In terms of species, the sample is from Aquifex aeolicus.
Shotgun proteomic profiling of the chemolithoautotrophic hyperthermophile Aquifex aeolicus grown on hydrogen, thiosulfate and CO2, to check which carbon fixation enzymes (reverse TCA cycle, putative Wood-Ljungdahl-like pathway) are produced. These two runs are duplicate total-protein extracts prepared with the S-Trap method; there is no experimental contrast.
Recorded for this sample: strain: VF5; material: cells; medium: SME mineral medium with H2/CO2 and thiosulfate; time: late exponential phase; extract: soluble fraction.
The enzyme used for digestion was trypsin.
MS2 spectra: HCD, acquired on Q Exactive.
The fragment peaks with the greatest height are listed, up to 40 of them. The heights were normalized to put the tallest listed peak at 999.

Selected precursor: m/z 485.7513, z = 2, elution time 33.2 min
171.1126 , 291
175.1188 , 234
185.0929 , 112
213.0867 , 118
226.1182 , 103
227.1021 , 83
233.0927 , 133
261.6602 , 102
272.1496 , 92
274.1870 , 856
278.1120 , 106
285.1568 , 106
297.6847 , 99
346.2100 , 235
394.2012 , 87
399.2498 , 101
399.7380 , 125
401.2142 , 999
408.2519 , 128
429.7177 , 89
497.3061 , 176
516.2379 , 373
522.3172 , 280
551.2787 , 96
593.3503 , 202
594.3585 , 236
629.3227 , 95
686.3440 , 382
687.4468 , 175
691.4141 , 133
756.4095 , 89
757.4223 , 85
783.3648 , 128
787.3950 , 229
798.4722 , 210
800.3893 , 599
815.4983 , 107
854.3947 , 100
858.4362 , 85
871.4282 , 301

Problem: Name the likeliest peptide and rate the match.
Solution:
#1 VANGLDPER, 99%

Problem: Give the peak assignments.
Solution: [(171.1126, "b2"), (175.1188, "y1"), (185.0929, "int(DP-CO)"), (213.0867, "int(DP)"), (227.1021, "int(PE)"), (285.1568, "b3"), (401.2142, "y3"), (516.2379, "y4"), (629.3227, "y5"), (686.3440, "y6"), (783.3648, "y7-NH3"), (800.3893, "y7"), (854.3947, "y8-NH3"), (871.4282, "y8")]

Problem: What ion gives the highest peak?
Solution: Identity of m/z 401.2142: y3 - the last 3 residues (PER), charge 1+.

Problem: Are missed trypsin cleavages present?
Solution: None.